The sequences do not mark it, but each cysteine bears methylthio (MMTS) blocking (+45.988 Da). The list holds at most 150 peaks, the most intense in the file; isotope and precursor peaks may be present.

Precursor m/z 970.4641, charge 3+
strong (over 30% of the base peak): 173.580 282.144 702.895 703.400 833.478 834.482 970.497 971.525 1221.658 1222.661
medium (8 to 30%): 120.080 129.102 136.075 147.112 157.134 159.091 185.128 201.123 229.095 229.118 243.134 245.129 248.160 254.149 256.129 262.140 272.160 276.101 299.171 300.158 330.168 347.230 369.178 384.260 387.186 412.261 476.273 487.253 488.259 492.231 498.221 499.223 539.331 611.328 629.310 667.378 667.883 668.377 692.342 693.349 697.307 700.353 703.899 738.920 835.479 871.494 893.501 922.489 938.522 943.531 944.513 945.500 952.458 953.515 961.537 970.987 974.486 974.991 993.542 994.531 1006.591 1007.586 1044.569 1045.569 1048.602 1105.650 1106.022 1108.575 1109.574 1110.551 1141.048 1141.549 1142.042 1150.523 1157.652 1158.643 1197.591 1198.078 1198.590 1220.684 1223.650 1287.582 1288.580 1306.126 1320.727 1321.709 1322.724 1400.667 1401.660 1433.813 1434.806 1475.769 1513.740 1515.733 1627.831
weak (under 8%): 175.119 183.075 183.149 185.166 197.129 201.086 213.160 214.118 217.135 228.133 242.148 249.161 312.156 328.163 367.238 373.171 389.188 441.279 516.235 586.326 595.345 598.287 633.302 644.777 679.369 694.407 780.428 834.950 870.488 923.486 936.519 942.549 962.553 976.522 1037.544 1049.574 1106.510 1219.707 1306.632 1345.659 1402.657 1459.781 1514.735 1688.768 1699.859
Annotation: [(147.112, "y1 +K"), (262.140, "y2 +D"), (492.231, "y4 +TE"), (692.342, "y6 +TV"), (1150.523, "y10"), (1287.582, "y11 +H"), (1400.667, "y12 +L"), (1513.740, "y13 +I"), (974.486, "y17 2+"), (1141.048, "y20 2+ +ACI"), (1197.591, "y21 2+ +L"), (201.086, "b2 +(+42.01)-AS"), (300.158, "b3 +V"), (387.186, "b4 +S"), (516.235, "b5 +E"), (629.310, "b6 +L"), (700.353, "b7 +A"), (129.102, "y1-H2O"), (373.171, "y3-H2O"), (183.075, "b2-H2O"), (282.144, "b3-H2O"), (369.178, "b4-H2O"), (498.221, "b5-H2O"), (272.160, "a3"), (312.156, "int(SEL-H2O)"), (330.168, "int(SEL)"), (136.075, "Y immonium"), (499.223, "b5-H2O iso1"), (974.991, "y17 2+ iso1"), (1141.549, "y20 2+ iso1"), (1142.042, "y20 2+ iso2"), (1288.580, "y11 iso1"), (1401.660, "y12 iso1"), (1402.657, "y12 iso2"), (1514.735, "y13 iso1"), (1515.733, "y13 iso2")]
Peptide call: (+42.01)-ASVSELACIYSALILHDDEVTVTEDK
Confidence in the match: 99%
Modified residues: acetylation on the N-terminus
Monoisotopic mass: 2908.3722 Da
Error: -0.6 ppm
From protein: Large ribosomal subunit protein P1 (Rplp1, P47955)
Taxon: Mus musculus
Residues whose order the peaks leave open: A1-S2, C8-I9, Y10-L13, D17-V20, T21-V22, T23-E24
Apparently also in the isolation window: ALGGIGPVDLLVNNAALVIM(+15.99)QPFLEVTK, charge 3, m/z 970.21; its peaks: b2 185.128, y2 248.160, b4 299.171, y3 347.230, y4 476.273, b9 780.428, y7 833.478, y8 961.537, b11 1006.591, y9 1108.575, b13 1219.707, y10 1221.658, y11 1320.727, y12 1433.813

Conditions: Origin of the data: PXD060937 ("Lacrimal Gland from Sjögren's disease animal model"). The specimen is from Mus musculus. The sample: material: lacrimal gland; strain: BALB/c; health: healthy control; time: 38 weeks of age; extract: urea lysate, S-Trap tryptic digest. The digesting enzyme was trypsin. Mass spectrometer: Orbitrap Fusion ETD. Fragmentation method: HCD.